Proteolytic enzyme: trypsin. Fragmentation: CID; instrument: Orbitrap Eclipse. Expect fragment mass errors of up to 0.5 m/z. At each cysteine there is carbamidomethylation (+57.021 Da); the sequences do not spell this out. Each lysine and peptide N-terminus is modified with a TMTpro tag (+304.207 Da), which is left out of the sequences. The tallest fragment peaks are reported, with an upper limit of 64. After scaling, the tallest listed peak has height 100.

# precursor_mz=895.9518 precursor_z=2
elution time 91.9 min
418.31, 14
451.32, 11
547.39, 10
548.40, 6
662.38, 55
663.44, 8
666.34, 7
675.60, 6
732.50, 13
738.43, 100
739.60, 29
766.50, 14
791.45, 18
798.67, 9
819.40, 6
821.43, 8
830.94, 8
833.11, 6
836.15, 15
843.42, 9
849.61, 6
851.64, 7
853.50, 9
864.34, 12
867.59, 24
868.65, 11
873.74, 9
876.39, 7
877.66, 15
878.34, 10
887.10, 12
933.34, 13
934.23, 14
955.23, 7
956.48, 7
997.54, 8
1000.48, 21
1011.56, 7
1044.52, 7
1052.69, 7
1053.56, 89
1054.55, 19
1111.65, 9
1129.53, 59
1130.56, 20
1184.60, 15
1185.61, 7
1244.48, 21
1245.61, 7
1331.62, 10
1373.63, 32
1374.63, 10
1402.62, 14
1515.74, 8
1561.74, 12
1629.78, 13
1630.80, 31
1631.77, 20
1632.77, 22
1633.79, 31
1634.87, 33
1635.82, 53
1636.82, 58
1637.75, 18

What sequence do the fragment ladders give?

The precursor's neutral mass is 1789.889 Da, given m/z 895.9518 and charge 2+.

y series from the C-terminal end, starting value H2O + H+ (19.018):
y(n) 738.43: +719.41 = an unread stretch
y(n) 853.50: +115.07 = D
y(n) 1000.48: +146.98 = F
y(n) 1129.53: +129.05 = E
y(n) 1244.48: +114.95 = D
y(n) 1373.63: +129.15 = E
The gap from the last y ion to the whole peptide (MH+) is 417.27, which corresponds to L/I with the terminal +304.21

b series (read from the N-terminus; start 1.007, a proton):
b1 418.31: +417.30 = L/I with the terminal +304.21
b2 547.39: +129.08 = E
b3 662.38: +114.99 = D
b4 791.45: +129.07 = E
b6 1053.56: +262.11 = a gap (could be D + F, or D + M(+15.99), or M + M, or V + Y, in either order)
b7 1184.60: +131.04 = M
b8 1331.62: +147.02 = F
b9 1402.62: +71.00 = A
b10 1515.74: +113.12 = L/I
The whole peptide (MH+ - H2O) lies 257.15 above the last b ion, matching a gap (could be A + W, or C(+57.02) + P, or E + Q, or R + T, in either order)

Putting the steps together: LEDEFDMFAL[257.15]. This is not a full sequence. Any L could be I.

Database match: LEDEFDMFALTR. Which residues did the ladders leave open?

257.15 Da is TR, whose residues add up to 257.149.
The peptide's calculated mass is 1789.888 Da.

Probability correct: 99%
Matched peaks:
418.31: b1
547.39: b2
662.38: b3
663.44: b3 13C
738.43: y6
739.60: y6 13C
791.45: b4
853.50: y7
887.10: p-H2O++
1000.48: y8
1053.56: b6
1054.55: b6 13C
1129.53: y9
1130.56: y9 13C
1184.60: b7
1185.61: b7 13C
1244.48: y10
1245.61: y10 13C
1331.62: b8
1373.63: y11
1374.63: y11 13C
1402.62: b9
1515.74: b10